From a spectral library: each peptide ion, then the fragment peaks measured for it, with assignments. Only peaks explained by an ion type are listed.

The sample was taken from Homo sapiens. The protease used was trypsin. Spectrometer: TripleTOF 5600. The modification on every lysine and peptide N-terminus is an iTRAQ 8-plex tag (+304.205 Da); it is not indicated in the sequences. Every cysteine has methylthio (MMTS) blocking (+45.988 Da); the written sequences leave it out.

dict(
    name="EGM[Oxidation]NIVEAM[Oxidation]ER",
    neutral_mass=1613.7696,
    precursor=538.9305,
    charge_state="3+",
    msms={
    686.344: (100, "y6-CH4SO+"),
    491.271: (66, "b2+"),
    750.344: (53, "y6+"),
    587.278: (52, "y5-CH4SO+"),
    434.254: (51, "b1+"),
    458.237: (34, "y4-CH4SO+"),
    688.359: (33, "b4-CH4SO+"),
    651.277: (32, "y5+"),
    638.311: (26, "b3+"),
    175.118: (23, "y1+"),
    522.234: (19, "y4+"),
    574.317: (10, "b3-CH4SO+"),
    158.091: (8, "y1-NH3+"),
    304.164: (8, "y2+"),
    473.263: (8, "b2-H2O+"),
    305.210: (6, "cleaved tag"),
    799.435: (5, "y7-CH4SO+")
}
)
How sure: very high

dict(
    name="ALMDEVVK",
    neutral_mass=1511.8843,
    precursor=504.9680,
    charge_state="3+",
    msms={
    451.317: (100, "y1+"),
    376.249: (94, "b1+"),
    550.384: (66, "y2+"),
    489.332: (62, "b2+"),
    864.444: (57, "b5+"),
    735.401: (51, "b4+"),
    305.211: (22, "cleaved tag"),
    620.370: (21, "b3+"),
    245.078: (21, "DE internal"),
    461.336: (14, "a2+"),
    963.518: (11, "b6+"),
    247.076: (10, "MD internal"),
    104.054: (9, "imm M"),
    102.056: (8, "imm E"),
    836.444: (8, "a5+"),
    649.453: (7, "y3+"),
    348.255: (6, "a1+"),
    217.082: (5, "DE-CO internal")
}
)
How sure: very high